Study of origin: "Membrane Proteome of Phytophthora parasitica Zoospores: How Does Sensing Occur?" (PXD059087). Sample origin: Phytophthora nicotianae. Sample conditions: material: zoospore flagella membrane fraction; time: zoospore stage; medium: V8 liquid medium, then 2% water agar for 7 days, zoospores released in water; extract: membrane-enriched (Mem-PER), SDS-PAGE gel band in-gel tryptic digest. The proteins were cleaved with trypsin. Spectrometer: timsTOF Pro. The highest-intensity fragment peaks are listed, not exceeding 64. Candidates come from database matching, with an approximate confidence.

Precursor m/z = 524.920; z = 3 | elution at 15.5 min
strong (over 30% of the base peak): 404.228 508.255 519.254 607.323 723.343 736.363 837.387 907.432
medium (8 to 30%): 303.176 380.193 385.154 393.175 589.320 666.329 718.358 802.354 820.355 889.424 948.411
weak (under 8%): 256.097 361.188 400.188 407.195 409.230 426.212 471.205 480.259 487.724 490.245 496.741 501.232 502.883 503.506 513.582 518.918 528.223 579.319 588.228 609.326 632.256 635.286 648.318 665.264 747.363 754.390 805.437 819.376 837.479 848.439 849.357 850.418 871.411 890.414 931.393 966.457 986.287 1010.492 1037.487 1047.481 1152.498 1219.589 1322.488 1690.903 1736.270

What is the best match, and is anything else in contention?
EHLQVENGFDTGAR, 99%

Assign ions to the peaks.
{"303.18": "y3", "404.23": "y4", "519.25": "y5", "666.33": "y6", "723.34": "y7", "837.39": "y8", "380.19": "b3", "508.26": "b4", "607.32": "b5", "736.36": "b6", "850.42": "b7", "907.43": "b8", "648.32": "y6-H2O", "819.38": "y8-H2O", "820.36": "y8-NH3", "948.41": "y9-H2O", "1047.48": "y10-H2O", "490.25": "b4-H2O", "589.32": "b5-H2O", "718.36": "b6-H2O", "889.42": "b8-H2O", "890.41": "b8-NH3", "1037.49": "b9-NH3", "1152.50": "b10-NH3", "480.26": "a4", "518.92": "precursor-H2O^3"}

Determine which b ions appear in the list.
b3, b4, b5, b6, b7 and b8.